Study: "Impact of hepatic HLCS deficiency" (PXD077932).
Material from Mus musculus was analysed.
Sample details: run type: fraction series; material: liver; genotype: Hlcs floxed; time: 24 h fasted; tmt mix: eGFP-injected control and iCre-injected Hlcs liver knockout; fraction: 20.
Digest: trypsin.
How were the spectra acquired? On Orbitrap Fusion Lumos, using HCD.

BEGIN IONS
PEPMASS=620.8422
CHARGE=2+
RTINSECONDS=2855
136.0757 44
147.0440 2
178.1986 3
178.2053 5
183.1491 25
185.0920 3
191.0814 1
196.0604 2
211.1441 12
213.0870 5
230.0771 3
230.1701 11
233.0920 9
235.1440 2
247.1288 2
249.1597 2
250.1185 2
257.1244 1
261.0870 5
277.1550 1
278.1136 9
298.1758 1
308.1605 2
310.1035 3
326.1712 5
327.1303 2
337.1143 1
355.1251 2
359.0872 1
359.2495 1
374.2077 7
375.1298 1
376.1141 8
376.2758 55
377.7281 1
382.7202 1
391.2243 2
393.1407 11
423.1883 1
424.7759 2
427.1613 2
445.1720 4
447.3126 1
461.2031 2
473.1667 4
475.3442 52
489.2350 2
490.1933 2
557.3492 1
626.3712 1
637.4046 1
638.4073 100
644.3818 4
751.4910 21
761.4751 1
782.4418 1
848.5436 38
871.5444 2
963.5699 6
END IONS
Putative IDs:
#1 YNDPIYVK[TMT6plex] - 99%
Calculated monoisotopic mass: 1239.6702 Da; Precursor mass error: -0.3 ppm; Bonds covered: 6 of 7; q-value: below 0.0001
Explained peaks:
638.4073,y3
376.2758,y1
475.3442,y2
136.0757,imm Y
848.5436,y5
183.1491,int(PI-CO)
751.4910,y4
211.1441,int(PI)
393.1407,b3
230.1701,tag ion
278.1136,b2
376.1141,b3-NH3
374.2077,int(PIY)
963.5699,y6
326.1712,int(DPI)
261.0870,b2-NH3
213.0870,int(DP)
473.1667,b4-NH3
185.0920,int(DP-CO)
230.0771,int(ND)
490.1933,b4
250.1185,a2
327.1303,int(NDP)
424.7759,y5++
489.2350,int(DPIY)
249.1597,int(IY-CO)
375.1298,b3-H2O
277.1550,int(IY)
359.2495,y1-NH3